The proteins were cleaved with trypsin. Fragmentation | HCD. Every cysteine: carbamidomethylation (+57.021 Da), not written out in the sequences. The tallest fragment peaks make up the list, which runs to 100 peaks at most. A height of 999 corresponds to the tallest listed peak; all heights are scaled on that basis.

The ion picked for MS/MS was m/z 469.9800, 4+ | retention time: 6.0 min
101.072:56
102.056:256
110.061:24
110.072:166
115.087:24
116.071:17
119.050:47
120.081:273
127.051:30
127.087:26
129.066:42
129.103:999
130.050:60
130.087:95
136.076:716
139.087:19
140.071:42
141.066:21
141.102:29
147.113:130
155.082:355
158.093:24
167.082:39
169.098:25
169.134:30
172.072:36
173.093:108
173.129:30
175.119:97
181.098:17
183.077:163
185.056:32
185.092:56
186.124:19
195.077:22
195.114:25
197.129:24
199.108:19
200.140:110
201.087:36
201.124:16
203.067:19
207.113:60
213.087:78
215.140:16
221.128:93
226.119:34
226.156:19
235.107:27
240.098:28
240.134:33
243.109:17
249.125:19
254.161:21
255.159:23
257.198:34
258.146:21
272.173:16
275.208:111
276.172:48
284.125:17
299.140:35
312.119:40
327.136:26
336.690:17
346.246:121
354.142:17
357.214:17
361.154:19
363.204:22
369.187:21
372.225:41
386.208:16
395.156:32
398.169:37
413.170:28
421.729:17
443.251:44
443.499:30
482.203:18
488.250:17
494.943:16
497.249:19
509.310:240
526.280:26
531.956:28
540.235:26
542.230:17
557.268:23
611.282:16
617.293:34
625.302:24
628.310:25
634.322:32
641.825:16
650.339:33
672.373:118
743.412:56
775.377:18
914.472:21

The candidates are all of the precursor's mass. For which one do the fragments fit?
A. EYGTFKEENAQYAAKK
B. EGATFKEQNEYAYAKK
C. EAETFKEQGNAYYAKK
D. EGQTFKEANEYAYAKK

The answer is EAETFKEQGNAYYAKK, option C.

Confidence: 0.99
Fragment annotation: 147.113 is y1; 275.208 is y2; 346.246 is y3; 509.310 is y4; 255.159 is y4^2+; 672.373 is y5; 336.690 is y5^2+; 743.412 is y6; 914.472 is y8; 650.339 is y11^2+; 201.087 is b2; 129.103 is y1-18; 130.087 is y1-17; 257.198 is y2-18; 641.825 is y11-17^2+; 183.077 is b2-18; 312.119 is b3-18; 413.170 is b4-18; 102.056 is a1; 173.093 is a2; 172.072 is internal GN; 200.140 is internal AK; 207.113 is internal AY-28; 221.128 is internal TF-28; 235.107 is internal AY; 240.134 is internal KE-18; 243.109 is internal GNA; 249.125 is internal TF; 258.146 is internal KE; 276.172 is internal FK; 299.140 is internal YY-28; 327.136 is internal YY; 363.204 is internal YAK; 398.169 is internal AYY; 101.072 is imm. Q; 120.081 is imm. F; 136.076 is imm. Y